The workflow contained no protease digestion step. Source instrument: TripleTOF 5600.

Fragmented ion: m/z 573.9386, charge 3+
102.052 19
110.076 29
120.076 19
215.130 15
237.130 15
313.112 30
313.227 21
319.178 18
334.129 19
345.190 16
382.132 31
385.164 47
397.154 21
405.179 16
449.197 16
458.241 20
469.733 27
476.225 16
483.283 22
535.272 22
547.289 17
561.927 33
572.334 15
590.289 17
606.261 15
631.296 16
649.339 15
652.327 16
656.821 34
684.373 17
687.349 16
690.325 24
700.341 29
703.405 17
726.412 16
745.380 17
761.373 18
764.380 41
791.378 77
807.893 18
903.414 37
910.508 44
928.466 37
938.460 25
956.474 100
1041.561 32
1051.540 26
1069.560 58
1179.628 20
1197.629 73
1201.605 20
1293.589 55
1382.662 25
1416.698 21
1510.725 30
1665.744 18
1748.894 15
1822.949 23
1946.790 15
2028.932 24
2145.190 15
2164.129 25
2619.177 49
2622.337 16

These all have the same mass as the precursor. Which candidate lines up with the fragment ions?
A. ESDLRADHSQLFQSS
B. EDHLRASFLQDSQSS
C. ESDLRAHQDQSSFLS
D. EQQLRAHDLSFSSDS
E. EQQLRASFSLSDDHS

Answer: B

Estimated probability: 99%
Ion assignments:
mz,ion
382.132,b3
956.474,b8
1069.560,b9
535.272,b9 2+
1197.629,b10
656.821,b11 2+
700.341,b12 2+
764.380,b13 2+
807.893,b14 2+
791.378,b7-H2O
938.460,b8-H2O
469.733,b8-H2O 2+
1051.540,b9-H2O
1179.628,b10-H2O
590.289,b10-H2O 2+
1382.662,b12-NH3
1510.725,b13-NH3
102.052,a1
928.466,a8
1041.561,a9
110.076,imm(H)